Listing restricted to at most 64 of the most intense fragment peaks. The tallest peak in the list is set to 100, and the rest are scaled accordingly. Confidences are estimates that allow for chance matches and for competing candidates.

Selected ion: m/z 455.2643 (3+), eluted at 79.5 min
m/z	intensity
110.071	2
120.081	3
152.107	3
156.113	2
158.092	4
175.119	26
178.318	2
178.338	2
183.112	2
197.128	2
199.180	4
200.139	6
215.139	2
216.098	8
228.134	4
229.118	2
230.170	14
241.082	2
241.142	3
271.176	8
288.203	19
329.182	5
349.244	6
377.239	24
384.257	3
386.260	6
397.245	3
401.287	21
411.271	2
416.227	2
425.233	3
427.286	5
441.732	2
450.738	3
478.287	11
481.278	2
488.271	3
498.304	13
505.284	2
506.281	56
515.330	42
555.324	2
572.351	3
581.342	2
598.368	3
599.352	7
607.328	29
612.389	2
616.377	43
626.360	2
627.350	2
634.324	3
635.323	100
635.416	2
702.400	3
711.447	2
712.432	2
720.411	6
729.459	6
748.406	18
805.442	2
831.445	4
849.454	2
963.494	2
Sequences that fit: {"(tmt)-FEELTNLIR": 0.99}
Elemental formula: C59[13C]4H103N14[15N]O18 | Calculated mass: 1362.7710 Da | Bonds covered: 8 of 8 | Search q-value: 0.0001 | Neutral mass: 1362.771 Da
Annotation:
m/z 120.081: Imm-F
m/z 158.092: y1-NH3
m/z 175.119: y1
m/z 197.128: internal LT-H2O
m/z 200.139: internal NL-CO
m/z 215.139: internal LT
m/z 216.098: internal TN
m/z 228.134: internal NL
m/z 230.170: intact tag
m/z 271.176: y2-NH3
m/z 288.203: y2
m/z 329.182: internal LTN
m/z 349.244: a1
m/z 377.239: b1
m/z 384.257: y3-NH3
m/z 401.287: y3
m/z 478.287: a2
m/z 488.271: b2-H2O
m/z 498.304: y4-NH3
m/z 506.281: b2
m/z 515.330: y4
m/z 598.368: y5-H2O
m/z 599.352: y5-NH3
m/z 607.328: a3
m/z 616.377: y5
m/z 635.323: b3
m/z 711.447: y6-H2O
m/z 712.432: y6-NH3
m/z 720.411: a4
m/z 729.459: y6
m/z 748.406: b4
m/z 831.445: b5-H2O
m/z 849.454: b5
m/z 963.494: b6

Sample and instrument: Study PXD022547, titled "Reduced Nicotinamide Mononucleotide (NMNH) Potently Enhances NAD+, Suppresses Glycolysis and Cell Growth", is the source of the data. Species sampled: Homo sapiens. Sample conditions: material: cultured cells. The peptides result from digestion with trypsin. MS instrument: Orbitrap Fusion Lumos | fragmentation: HCD.